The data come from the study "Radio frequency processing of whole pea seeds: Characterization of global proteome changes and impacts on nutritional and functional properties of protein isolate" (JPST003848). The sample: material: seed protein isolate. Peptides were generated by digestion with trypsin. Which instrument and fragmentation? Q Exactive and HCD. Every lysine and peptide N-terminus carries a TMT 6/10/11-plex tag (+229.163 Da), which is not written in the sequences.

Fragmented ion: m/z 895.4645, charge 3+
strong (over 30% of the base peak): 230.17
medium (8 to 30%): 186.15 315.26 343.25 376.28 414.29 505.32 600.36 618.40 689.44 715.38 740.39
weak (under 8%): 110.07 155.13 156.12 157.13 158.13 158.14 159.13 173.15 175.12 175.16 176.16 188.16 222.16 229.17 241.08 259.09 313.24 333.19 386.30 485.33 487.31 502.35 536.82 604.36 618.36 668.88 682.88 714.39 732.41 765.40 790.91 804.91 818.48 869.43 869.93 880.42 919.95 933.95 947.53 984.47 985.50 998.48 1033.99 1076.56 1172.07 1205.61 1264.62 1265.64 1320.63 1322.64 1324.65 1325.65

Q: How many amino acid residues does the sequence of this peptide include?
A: Its length is 17 residues.

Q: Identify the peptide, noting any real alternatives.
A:
- LAADDKYEDEEEEALEK | high, 99%

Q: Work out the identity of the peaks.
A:
376.28: y1+ +K
505.32: y2+ +E
618.40: y3+ +L
689.44: y4+ +A
818.48: y5+ +E
947.53: y6+ +E
1076.56: y7+ +E
1205.61: y8+ +E
1320.63: y9+ +D
985.50: y12++ +KYE
343.25: b1+ +L
414.29: b2+ +A
485.33: b3+ +A
600.36: b4+ +D
715.38: b5+ +D
536.82: b6++ +K
618.36: b7++ +Y
682.88: b8++ +E
740.39: b9++ +D
804.91: b10++ +E
869.43: b11++ +E
933.95: b12++ +E
998.48: b13++ +E
1033.99: b14++ +A
487.31: y2-H2O+
315.26: a1+
386.30: a2+
241.08: internal EE-H2O
259.09: internal EE
765.40: internal DKYE
230.17: intact tag
869.93: b11++ 13C

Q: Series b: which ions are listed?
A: b1, b2, b3, b4, b5, b6, b7, b8, b9, b10, b11, b12, b13 and b14.

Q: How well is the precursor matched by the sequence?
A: Against the calculated m/z of 895.4634, the error is +1.2 ppm.

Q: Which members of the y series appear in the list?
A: y1, y2, y3, y4, y5, y6, y7, y8, y9 and y12.

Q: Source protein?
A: Chalcone-flavonone isomerase family protein (KIW84_052157, A0A9D5AEJ6, Pisum sativum), residues 127 to 143.